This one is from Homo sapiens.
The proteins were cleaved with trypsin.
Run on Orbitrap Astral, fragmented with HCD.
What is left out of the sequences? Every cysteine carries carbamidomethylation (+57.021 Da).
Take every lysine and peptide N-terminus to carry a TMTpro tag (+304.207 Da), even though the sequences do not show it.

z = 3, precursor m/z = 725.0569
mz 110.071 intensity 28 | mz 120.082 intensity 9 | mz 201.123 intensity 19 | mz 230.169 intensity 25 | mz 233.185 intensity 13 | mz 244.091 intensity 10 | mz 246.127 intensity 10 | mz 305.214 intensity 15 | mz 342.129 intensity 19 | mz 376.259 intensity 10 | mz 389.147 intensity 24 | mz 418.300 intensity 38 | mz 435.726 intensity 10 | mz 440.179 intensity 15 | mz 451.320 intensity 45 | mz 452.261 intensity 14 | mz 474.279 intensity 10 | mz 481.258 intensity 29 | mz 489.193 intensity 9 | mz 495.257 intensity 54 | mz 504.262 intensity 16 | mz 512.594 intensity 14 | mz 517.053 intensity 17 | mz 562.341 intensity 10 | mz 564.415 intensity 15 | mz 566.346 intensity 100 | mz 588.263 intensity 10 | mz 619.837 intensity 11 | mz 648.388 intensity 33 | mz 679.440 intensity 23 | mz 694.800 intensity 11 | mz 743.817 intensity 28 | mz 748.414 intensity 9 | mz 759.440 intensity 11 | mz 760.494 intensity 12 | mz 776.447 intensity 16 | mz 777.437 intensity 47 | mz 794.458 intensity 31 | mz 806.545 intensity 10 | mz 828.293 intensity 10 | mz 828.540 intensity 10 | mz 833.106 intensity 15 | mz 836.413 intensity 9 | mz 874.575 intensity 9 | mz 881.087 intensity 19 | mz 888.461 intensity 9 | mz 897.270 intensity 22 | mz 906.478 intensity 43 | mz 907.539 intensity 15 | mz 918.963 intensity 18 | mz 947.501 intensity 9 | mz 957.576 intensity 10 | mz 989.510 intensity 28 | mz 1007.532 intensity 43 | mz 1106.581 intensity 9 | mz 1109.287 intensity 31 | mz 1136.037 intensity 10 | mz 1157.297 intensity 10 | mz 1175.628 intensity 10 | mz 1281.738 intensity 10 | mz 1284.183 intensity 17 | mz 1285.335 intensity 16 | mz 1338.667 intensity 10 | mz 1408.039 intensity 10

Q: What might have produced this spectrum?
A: LTEEETVCLDLDK, confident

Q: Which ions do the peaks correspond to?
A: 305.214: intact tag, 389.147: internal CLD, 418.300: b1, 451.320: y1, 566.346: y2, 648.388: b3, 679.440: y3, 776.447: y4-H2O, 777.437: b4, 794.458: y4, 888.461: b5-H2O, 906.478: b5, 907.539: y5, 989.510: b6-H2O, 1007.532: b6, 1106.581: b7

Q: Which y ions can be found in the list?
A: y1, y2, y3, y4 and y5.